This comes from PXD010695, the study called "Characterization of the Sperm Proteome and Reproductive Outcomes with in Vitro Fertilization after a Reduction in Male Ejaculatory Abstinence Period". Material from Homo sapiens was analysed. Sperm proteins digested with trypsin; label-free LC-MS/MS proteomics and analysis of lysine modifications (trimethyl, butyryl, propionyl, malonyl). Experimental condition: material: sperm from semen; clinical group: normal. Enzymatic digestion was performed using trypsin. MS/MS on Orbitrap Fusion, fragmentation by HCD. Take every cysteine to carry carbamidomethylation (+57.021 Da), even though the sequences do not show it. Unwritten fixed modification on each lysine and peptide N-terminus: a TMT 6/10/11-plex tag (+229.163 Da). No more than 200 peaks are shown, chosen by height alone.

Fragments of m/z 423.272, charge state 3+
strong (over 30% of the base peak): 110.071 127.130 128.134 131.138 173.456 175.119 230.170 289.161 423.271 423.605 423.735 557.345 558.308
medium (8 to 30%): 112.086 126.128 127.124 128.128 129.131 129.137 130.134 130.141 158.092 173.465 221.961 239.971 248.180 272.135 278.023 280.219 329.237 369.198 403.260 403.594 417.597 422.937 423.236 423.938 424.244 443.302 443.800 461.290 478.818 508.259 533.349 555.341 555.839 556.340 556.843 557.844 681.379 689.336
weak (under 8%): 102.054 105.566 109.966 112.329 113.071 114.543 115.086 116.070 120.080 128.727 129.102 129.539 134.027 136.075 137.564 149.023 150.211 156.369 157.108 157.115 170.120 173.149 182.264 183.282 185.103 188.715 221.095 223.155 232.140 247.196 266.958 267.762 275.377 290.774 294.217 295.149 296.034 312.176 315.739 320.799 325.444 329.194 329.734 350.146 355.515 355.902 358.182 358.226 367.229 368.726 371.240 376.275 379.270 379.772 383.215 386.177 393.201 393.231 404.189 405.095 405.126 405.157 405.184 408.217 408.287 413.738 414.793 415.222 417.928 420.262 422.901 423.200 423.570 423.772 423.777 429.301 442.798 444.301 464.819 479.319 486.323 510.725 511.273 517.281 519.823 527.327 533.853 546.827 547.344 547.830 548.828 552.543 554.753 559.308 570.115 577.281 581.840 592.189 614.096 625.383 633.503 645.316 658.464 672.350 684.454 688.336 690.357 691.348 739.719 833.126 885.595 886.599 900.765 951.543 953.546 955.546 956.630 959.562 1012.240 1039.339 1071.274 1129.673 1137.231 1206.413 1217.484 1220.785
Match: KAVQAHR [99%]
Modified residues: only the fixed ones
Molecular formula: C50[13C]8H100N16[15N]2O13
Share of listed intensity explained: 44%
Bond coverage: 6 of 6
Source protein: Carnitine O-acetyltransferase (CRAT, P43155)
Protein positions: 498-504
Annotated peaks:
175.119  y1
312.176  y2
383.215  y3
511.273  y4
681.379  y6
294.217  b1^2+
658.464  b2
329.734  b2^2+
379.270  b3^2+
885.595  b4
443.302  b4^2+
956.630  b5
478.818  b5^2+
547.344  b6^2+
157.108  y1-18
158.092  y1-17
295.149  y2-17
417.597  parent-17^3+
423.271  parent^3+
110.071  Imm-H
112.086  Imm-R-17
230.170  intact tag
126.128  tag reporter
127.124  tag reporter
127.130  tag reporter
128.128  tag reporter
128.134  tag reporter
129.131  tag reporter
129.137  tag reporter
130.134  tag reporter
130.141  tag reporter
131.138  tag reporter
379.772  b3^2+ M+1
417.928  parent-17^3+ M+1
423.605  parent^3+ M+1
443.800  b4^2+ M+1
444.301  b4^2+ M+2
479.319  b5^2+ M+1
886.599  b4 M+1